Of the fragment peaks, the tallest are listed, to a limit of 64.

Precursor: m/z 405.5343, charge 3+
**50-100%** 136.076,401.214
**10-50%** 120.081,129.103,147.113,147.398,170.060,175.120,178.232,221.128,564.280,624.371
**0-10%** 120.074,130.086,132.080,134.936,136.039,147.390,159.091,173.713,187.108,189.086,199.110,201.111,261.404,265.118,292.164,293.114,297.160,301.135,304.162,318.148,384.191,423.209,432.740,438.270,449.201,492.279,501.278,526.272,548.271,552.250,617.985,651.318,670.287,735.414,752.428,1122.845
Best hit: MKYEVYPER (confidence 99%)
Mods: none; Chemical formula: C55H83N13O16S; Theoretical neutral mass: 1213.5801 Da; Precursor error: +0.8 ppm; Explained intensity: 55%; Bond coverage: 6 of 8; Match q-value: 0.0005; Protein: Carboxylic ester hydrolase (LOC113497045, A0A7E5VVH3); Position in protein: 508-516; Organism: Trichoplusia ni; Observed mass: 1213.581 Da; Order not shown by the fragments: M1-Y3
Ions assigned: imm(Y) 136.076; y1+ 175.120; y3++ 201.111; internal YE-CO 265.118; internal KY 292.164; internal YE 293.114; y2+ 304.162; y3-NH3+ 384.191; y3+ 401.214; b3+ 423.209; b4+ 552.250; y4+ 564.280; b5+ 651.318

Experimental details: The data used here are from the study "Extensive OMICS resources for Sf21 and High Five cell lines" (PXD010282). The study covers Spodoptera frugiperda and Trichoplusia ni. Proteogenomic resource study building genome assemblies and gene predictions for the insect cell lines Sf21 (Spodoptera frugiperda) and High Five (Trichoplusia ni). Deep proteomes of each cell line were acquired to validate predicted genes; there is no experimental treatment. Experimental condition: strain: High Five; material: cells; extract: tryptic peptides, high pH reversed-phase prefractionated; method: MaxQuant Andromeda peak list, HCD FTMS. Digestion enzyme: trypsin. Charge deconvolution was applied to those fragments whose charge was readable.